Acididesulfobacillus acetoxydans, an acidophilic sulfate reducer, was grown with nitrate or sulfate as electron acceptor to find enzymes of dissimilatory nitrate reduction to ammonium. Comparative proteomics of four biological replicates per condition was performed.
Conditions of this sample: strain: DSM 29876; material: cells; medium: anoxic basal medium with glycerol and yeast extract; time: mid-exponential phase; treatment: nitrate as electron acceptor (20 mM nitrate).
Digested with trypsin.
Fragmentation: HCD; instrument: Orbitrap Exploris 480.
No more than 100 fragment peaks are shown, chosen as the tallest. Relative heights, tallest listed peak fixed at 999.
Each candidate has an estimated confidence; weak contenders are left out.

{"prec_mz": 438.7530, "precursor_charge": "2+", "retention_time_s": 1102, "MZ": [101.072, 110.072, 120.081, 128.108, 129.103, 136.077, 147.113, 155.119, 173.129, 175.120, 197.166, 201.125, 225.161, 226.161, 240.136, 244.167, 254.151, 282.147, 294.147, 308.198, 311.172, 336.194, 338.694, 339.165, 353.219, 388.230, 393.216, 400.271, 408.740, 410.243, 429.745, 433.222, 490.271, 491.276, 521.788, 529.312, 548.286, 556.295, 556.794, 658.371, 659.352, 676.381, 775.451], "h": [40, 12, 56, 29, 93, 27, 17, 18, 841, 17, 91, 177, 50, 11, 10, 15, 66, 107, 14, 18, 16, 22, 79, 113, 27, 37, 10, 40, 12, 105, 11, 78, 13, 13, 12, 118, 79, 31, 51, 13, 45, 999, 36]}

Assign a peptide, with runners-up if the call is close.
1. TVFERPK, probability 99%

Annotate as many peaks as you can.
147.113 y1; 244.167 y2; 400.271 y3; 529.312 y4; 676.381 y5; 338.694 y5^2+; 775.451 y6; 388.230 y6^2+; 201.125 b2; 129.103 y1-H2O; 658.371 y5-H2O; 659.352 y5-NH3; 173.129 a2; 429.745 precursor-H2O^2+; 433.222 int FER; 120.081 Imm-F

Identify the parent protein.
Ketoisovalerate oxidoreductase subunit VorA (DEACI_2535, A0A8S0XY86), residues 3 to 9.

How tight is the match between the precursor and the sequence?
Since the calculated m/z is 438.7505, the error works out to +5.6 ppm.

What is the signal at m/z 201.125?
m/z 201.125, ion b2, the first 2 residues (TV), charge 1+.

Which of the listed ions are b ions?
b2.